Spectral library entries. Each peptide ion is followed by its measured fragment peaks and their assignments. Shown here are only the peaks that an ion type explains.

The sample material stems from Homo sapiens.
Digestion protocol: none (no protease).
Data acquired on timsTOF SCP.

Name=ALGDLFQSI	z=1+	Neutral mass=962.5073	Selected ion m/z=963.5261
m/z=347.195 int=3467 ion=y3+
m/z=357.179 int=10000 ion=b4+
m/z=363.170 int=1953 ion=int(FQS)
m/z=389.218 int=3210 ion=int(LFQ)
m/z=433.216 int=1786 ion=int(GDLF)
m/z=442.266 int=4695 ion=a5+
m/z=452.250 int=1393 ion=b5-H2O+
m/z=470.263 int=4443 ion=b5+
m/z=477.239 int=2644 ion=y4-NH3+
m/z=494.261 int=3103 ion=y4+
m/z=504.250 int=5117 ion=int(DLFQ)
m/z=589.339 int=4312 ion=y5-H2O+
m/z=617.334 int=7773 ion=b6+
m/z=717.391 int=2211 ion=a7+
m/z=745.387 int=8535 ion=b7+
m/z=814.408 int=2233 ion=b8-H2O+
END
How sure: almost certain